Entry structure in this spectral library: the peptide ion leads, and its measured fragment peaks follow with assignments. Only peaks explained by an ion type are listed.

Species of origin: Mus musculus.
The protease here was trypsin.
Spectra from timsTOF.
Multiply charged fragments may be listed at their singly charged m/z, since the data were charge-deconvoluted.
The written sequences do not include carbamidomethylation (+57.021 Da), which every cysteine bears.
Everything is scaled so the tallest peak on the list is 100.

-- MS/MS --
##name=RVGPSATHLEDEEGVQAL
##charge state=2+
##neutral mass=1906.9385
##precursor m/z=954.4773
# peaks
> 132.1021/8 <y(1)>
> 187.0714/10 <internal EG>
> 200.1031/5 <internal QA>
> 217.0822/7 <internal ED-CO>
> 228.1346/3 <internal VQ>
> 245.0767/6 <internal ED>
> 259.0922/6 <internal EE>
> 285.1555/3 <internal GVQ>
> 298.1035/3 <internal EEG-H2O>
> 313.1871/12 <y(3)-H2O>
> 316.1134/3 <internal EEG>
> 331.1976/7 <y(3)>
> 356.1074/3 <internal EDE-H2O>
> 356.1926/3 <internal GVQA>
> 374.1193/9 <internal EDE>
> 568.3234/4 <b(6)>
> 669.3702/7 <b(7)>
> 806.4283/12 <b(8)>
> 919.5135/13 <b(9)>
> 1048.5564/17 <b(10)>
> 1163.5829/27 <b(11)>
> 1292.6234/20 <b(12)>
> 1393.6674/4 <y(13)-H2O>
> 1421.6644/31 <b(13)>
> 1460.6804/8 <b(14)-H2O>
> 1478.6873/100 <b(14)>
> 1549.7589/27 <a(15)>
> 1559.7450/5 <b(15)-H2O>
> 1577.7556/56 <b(15)>
> 1677.8119/4 <a(16)>
> 1687.8022/9 <b(16)-H2O>
> 1705.8145/44 <b(16)>
> 1758.8347/5 <b(17)-H2O>
> 1776.8473/18 <b(17)>
> 1907.9420/23 <precursor>
Reliability: high

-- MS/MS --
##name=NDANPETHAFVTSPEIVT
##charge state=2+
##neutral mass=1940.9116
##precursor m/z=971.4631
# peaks
> 201.1235/17 <y(2)-H2O>
> 219.1333/10 <y(2)>
> 230.0771/39 <b(2)>
> 301.1137/36 <b(3)>
> 314.1341/35 <internal SPE>
> 340.1870/73 <internal PEI>
> 368.1569/15 <internal ETH>
> 415.1598/14 <b(4)>
> 427.2190/10 <internal SPEI>
> 439.2549/24 <internal PEIV>
> 558.3146/21 <y(5)>
> 683.8096/9 <b(13)-H2O^2+>
> 684.2996/9 <b(13)-NH3^2+>
> 879.3524/12 <b(8)>
> 950.3931/24 <b(9)>
> 1097.4594/47 <b(10)>
> 1196.5343/100 <b(11)>
> 1279.5677/44 <b(12)-H2O>
> 1297.5784/19 <b(12)>
> 1366.6021/38 <b(13)-H2O>
> 1384.6116/41 <b(13)>
> 1610.7157/22 <b(15)>
Reliability: high